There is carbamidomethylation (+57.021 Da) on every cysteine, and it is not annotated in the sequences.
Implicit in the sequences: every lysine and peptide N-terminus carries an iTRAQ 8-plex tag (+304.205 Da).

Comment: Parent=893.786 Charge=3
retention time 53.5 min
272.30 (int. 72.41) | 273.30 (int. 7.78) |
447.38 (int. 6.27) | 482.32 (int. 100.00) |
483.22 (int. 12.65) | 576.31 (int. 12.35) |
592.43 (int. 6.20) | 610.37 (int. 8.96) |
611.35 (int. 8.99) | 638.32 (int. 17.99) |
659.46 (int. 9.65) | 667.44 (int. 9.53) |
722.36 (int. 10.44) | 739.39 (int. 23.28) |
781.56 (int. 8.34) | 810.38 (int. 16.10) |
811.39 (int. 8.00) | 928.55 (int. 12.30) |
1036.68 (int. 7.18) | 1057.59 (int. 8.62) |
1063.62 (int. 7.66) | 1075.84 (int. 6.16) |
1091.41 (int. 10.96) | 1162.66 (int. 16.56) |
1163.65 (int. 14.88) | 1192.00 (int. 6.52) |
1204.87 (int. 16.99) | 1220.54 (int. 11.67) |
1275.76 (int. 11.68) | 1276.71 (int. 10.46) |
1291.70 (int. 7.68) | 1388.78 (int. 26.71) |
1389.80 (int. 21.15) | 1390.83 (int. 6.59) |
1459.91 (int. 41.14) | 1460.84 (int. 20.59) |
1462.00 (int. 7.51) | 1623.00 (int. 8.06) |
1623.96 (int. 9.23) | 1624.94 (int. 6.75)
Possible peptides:
1) AM(+15.99)DPQAEVLLAYEM(+15.99)NGQPLPR, 99%
Modified residues: oxidation on M2 and oxidation on M14
Molecular formula: C109[13C]7H187N30[15N]O37S2
Calculated monoisotopic mass: 2678.3351 Da
Intensity explained: 76%
Measured neutral mass: 2678.336 Da
Stretches of unproven order: A1-D3, P4-E7, P18-L19, P20-R21
Peak annotations: {"272.30": "y2", "482.32": "y4", "483.22": "y4 isotope", "592.43": "y5-H2O", "610.37": "y5", "638.32": "b3", "667.44": "y6", "781.56": "y7", "928.55": "y8", "1057.59": "y9", "1063.62": "b7", "1162.66": "b8", "1163.65": "b8 isotope", "1204.87": "b19²⁺", "1220.54": "y10", "1275.76": "b9", "1276.71": "b9 isotope", "1291.70": "y11", "1388.78": "b10", "1389.80": "b10 isotope", "1459.91": "b11", "1460.84": "b11 isotope", "1623.00": "b12", "1623.96": "b12 isotope"}

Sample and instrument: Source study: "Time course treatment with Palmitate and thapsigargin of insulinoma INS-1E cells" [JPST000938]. The sample was prepared from Rattus rattus. Sample details: material: INS-1E insulinoma cells; strain: INS-1E. Proteolysis was carried out with trypsin. Instrument: LTQ Orbitrap Velos, CID. Fragment m/z values are accurate only to about 0.5.